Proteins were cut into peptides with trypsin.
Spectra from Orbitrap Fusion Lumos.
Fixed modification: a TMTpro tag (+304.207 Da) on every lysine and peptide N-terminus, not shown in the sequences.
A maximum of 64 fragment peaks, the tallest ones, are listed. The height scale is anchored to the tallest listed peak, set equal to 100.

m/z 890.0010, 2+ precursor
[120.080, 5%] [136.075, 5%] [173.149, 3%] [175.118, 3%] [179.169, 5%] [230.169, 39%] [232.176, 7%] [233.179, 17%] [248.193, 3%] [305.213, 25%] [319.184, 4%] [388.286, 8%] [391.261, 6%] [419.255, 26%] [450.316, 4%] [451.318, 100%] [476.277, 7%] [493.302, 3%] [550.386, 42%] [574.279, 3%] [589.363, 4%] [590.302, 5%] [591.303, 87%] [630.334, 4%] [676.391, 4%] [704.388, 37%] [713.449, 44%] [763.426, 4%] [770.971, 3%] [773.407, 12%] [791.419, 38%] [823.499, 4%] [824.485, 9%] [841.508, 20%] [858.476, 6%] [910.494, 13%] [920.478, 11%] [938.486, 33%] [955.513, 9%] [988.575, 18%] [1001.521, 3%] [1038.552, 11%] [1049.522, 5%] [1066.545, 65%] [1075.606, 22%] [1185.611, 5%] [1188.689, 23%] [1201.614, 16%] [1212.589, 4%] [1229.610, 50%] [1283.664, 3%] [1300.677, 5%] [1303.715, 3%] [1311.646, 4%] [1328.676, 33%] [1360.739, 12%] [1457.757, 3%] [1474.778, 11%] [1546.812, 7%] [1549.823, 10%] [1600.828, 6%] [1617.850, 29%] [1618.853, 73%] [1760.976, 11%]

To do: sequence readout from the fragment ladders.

Precursor m/z 890.0010 at 2+ works out to 1777.987 Da neutral mass.

y series, read from the C-terminus, beginning at water plus a proton (19.018):
y1 451.318: +432.300 = K(+304.21)
y2 550.386: +99.068 = V
y3 713.449: +163.063 = Y
y4 841.508: +128.059 = Q
y5 988.575: +147.067 = F
y6 1075.606: +87.031 = S
y7 1188.689: +113.083 = L/I
y8 1303.715: +115.026 = D
y9 1360.739: +57.024 = G
How far from the last y ion to MH+? 418.26 = N with the terminal +304.21

Reading from the N-terminal end, the b series starts at a proton (1.007):
b1 419.255: +418.248 = N with the terminal +304.21
b2 476.277: +57.022 = G
b3 591.303: +115.026 = D
b4 704.388: +113.085 = L/I
b5 791.419: +87.031 = S
b6 938.486: +147.067 = F
b7 1066.545: +128.059 = Q
b8 1229.610: +163.065 = Y
b9 1328.676: +99.066 = V
Spacing between the final b ion and MH+ minus water: 432.31 = K(+304.21)

The match is NGDLSFQYVK (calculated mass 1777.986 Da). These steps cannot tell L from I.

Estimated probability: 0.99
Peaks accounted for: 451.32 = y1, 550.39 = y2, 713.45 = y3, 841.51 = y4, 988.58 = y5, 1075.61 = y6, 1188.69 = y7, 1303.72 = y8, 1360.74 = y9, 419.26 = b1, 476.28 = b2, 591.30 = b3, 704.39 = b4, 791.42 = b5, 938.49 = b6, 1066.55 = b7, 1229.61 = b8, 1328.68 = b9, 823.50 = y4-H2O, 824.49 = y4-NH3, 574.28 = b3-NH3, 773.41 = b5-H2O, 920.48 = b6-H2O, 1049.52 = b7-NH3, 1212.59 = b8-NH3, 1311.65 = b9-NH3, 391.26 = a1, 676.39 = a4, 763.43 = a5, 910.49 = a6, 1038.55 = a7, 1201.61 = a8, 1300.68 = a9, 120.08 = immonium F, 136.08 = immonium Y, 305.21 = cleaved tag